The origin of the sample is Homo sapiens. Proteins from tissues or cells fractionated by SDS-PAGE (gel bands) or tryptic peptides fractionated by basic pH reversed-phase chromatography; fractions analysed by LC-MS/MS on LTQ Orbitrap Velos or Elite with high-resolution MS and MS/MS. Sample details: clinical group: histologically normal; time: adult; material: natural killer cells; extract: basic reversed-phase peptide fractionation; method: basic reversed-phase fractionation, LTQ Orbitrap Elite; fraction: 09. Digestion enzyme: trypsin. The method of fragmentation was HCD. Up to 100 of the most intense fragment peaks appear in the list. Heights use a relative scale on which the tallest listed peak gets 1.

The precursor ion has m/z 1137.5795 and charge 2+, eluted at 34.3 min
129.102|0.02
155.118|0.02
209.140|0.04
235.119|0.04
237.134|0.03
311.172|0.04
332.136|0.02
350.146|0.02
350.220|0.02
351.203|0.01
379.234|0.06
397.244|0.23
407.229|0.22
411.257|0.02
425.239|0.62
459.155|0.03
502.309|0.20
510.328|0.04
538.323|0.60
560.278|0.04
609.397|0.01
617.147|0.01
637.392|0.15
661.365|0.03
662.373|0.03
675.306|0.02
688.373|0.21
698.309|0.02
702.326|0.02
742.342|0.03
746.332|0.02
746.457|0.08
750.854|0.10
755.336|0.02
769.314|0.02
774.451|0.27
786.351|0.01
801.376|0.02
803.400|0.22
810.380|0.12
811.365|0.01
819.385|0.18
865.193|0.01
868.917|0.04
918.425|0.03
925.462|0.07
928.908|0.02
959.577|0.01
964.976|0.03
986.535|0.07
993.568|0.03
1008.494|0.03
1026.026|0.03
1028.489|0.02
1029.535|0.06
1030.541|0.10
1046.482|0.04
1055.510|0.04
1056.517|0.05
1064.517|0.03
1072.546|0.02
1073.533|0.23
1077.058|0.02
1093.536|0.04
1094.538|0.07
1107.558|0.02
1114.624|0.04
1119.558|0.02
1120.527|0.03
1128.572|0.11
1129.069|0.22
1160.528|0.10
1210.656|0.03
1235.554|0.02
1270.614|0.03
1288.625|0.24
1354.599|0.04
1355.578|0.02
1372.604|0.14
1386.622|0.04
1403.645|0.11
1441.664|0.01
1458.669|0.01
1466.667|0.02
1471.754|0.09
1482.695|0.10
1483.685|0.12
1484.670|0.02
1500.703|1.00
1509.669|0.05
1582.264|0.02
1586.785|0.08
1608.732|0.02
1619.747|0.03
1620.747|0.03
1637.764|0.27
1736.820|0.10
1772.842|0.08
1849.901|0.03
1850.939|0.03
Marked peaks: 502.309 y_4 | 688.373 y_6 +AD | 803.400 y_7 +D | 918.425 y_8 +D | 1046.482 y_9 +Q | 1160.528 y_10 +N | 1288.625 y_11 +K | 1403.645 y_12 +D | 702.326 y_12^2+ | 1500.703 y_13 +P | 750.854 y_13^2+ | 1637.764 y_14 +H | 819.385 y_14^2+ | 1736.820 y_15 +V | 868.917 y_15^2+ | 1849.901 y_16 +L | 925.462 y_16^2+ | 425.239 b_4 | 538.323 b_5 +L | 637.392 b_6 +V | 774.451 b_7 +H | 986.535 b_9 +PD | 1114.624 b_10 +K | 1471.754 b_13 +NQD | 1586.785 b_14 +D | 1772.842 b_16 +AD | 964.976 b_17^2+ +R | 1064.517 b_19^2+ +AQ | 129.102 y_1-H2O | 1270.614 y_11-H2O | 1386.622 y_12-NH3 | 1482.695 y_13-H2O | 1483.685 y_13-NH3 | 742.342 y_13-NH3^2+ | 1619.747 y_14-H2O | 1620.747 y_14-NH3 | 810.380 y_14-H2O^2+ | 407.229 b_4-H2O | 1210.656 b_11-H2O | 1055.510 b_19-H2O^2+ | 397.244 a_4 | 510.328 a_5 | 609.397 a_6 | 746.457 a_7 | 1128.572 precursor-H2O^2+ | 1129.069 precursor-NH3^2+ | 209.140 internal-VH-CO | 235.119 internal-HP | 237.134 internal-VH | 350.146 internal-HPD | 350.220 internal-LVH | 698.309 internal-PDKNQD
Candidate: [Gln->pyro-Glu]-QLSILVHPDKNQDDADRAQK, 0.99
Modifications: cyclisation to pyroglutamate on the N-terminus
Chemical formula: C96H156N30O34
Calculated monoisotopic mass: 2273.1400 Da
Intensity explained: 80%
Bond coverage: 14 of 19
Neutral mass: 2273.144 Da
Residues whose order the peaks leave open: Q1-I4, A15-D16, A18-Q19